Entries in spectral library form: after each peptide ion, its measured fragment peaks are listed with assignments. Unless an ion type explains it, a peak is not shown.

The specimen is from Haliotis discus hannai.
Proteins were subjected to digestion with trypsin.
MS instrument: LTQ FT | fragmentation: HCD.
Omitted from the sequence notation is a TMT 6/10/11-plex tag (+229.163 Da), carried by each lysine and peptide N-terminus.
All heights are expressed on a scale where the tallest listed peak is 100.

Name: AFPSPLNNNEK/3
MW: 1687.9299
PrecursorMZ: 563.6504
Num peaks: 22
120.081 10 F immonium
183.149 18 internal-PL-CO
211.144 9 internal-PL
230.170 77 cleaved tag
273.212 10 a(1)+
301.207 52 b(1)+
325.187 8 internal-PLN
376.275 73 y(1)+
420.281 20 a(2)+
448.275 100 b(2)+
487.307 14 y(2)-H2O+
505.318 31 y(2)+
545.328 7 b(3)+
602.332 8 y(3)-NH3+
604.365 28 a(4)+
614.349 73 b(4)-H2O+
619.361 21 y(3)+
632.360 85 b(4)+
716.375 7 y(4)-NH3+
733.402 11 y(4)+
830.420 15 y(5)-NH3+
847.446 11 y(5)+
Reliability: firm, 99%

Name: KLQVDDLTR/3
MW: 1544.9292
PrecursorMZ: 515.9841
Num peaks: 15
158.092 18 y(1)-NH3+
175.119 58 y(1)+
230.170 71 cleaved tag
259.140 12 y(2)-NH3+
294.217 17 b(1)++
350.759 12 b(2)++
389.250 59 y(3)+
414.789 30 b(3)++
504.277 33 y(4)+
521.836 28 b(5)++
579.350 100 b(6)++
619.303 9 y(5)+
635.892 8 b(7)++
718.372 9 y(6)+
959.513 9 y(8)+
Reliability: firm, 99%

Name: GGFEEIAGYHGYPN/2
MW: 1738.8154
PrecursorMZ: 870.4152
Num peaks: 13
136.076 91 Y immonium
230.113 48 y(2)+
230.170 100 cleaved tag
358.151 25 internal-GYH
620.324 23 b(4)+
645.819 27 b(10)++
674.330 37 b(11)++
749.365 80 b(5)+
862.452 35 b(6)+
933.487 31 b(7)+
990.508 93 b(8)+
1125.575 32 a(9)+
1153.571 77 b(9)+
Reliability: firm, 99%

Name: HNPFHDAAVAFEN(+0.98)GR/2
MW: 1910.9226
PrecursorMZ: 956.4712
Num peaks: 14
158.092 12 y(1)-NH3+
175.119 21 y(1)+
215.114 9 y(2)-NH3+
230.170 100 cleaved tag
232.140 99 y(2)+
339.234 12 a(1)+
347.167 23 y(3)+
367.229 34 b(1)+
453.276 14 a(2)+
481.271 42 b(2)+
560.280 11 b(8)++
935.457 19 y(9)+
977.478 10 b(6)+
1431.662 13 y(13)+
Reliability: firm, 99%

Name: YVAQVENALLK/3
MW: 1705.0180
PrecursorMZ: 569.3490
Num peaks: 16
136.076 10 Y immonium
200.103 11 internal-AQ
229.118 9 internal-VE
230.170 65 cleaved tag
376.275 92 y(1)+
393.233 15 b(1)+
489.359 100 y(2)+
492.301 33 b(2)+
563.338 49 b(3)+
602.443 39 y(3)+
663.403 8 a(4)+
673.481 10 y(4)+
691.397 96 b(4)+
787.522 9 y(5)+
790.465 22 b(5)+
919.508 15 b(6)+
Reliability: firm, 99%